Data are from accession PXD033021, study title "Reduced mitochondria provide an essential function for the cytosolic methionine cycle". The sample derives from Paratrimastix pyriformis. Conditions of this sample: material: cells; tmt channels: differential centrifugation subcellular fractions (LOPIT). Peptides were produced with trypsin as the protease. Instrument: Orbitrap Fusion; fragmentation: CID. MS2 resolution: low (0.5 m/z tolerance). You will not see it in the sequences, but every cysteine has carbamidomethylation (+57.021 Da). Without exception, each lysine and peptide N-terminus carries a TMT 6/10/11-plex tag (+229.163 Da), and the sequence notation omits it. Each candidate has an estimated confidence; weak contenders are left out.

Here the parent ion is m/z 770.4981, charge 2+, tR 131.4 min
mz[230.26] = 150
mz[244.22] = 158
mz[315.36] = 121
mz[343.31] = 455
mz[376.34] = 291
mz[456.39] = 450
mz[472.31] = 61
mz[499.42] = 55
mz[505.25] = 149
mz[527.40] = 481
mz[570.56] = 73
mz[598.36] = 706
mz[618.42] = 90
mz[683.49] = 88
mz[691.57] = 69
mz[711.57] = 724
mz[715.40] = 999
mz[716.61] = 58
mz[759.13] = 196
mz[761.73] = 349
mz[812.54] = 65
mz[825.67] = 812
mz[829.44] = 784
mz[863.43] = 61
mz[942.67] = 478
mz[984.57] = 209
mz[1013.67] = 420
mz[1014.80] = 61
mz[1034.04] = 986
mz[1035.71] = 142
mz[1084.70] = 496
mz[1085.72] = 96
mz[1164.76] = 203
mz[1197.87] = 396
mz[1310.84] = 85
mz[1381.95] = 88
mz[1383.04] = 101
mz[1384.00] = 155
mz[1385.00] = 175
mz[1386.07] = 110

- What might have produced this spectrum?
  LLAAINPLEK (0.99)

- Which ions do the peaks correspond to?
  376.34: y1 | 505.25: y2 | 618.42: y3 | 715.40: y4 | 829.44: y5 | 942.67: y6 | 1013.67: y7 | 1084.70: y8 | 1197.87: y9 | 343.31: b1 | 456.39: b2 | 527.40: b3 | 598.36: b4 | 711.57: b5 | 825.67: b6 | 1035.71: b8 | 1164.76: b9 | 812.54: y5-NH3 | 315.36: a1 | 499.42: a3 | 570.56: a4 | 683.49: a5 | 761.73: p-H2O++ | 1014.80: y7 M+1 | 1085.72: y8 M+1

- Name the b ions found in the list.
  b1, b2, b3, b4, b5, b6, b8 and b9.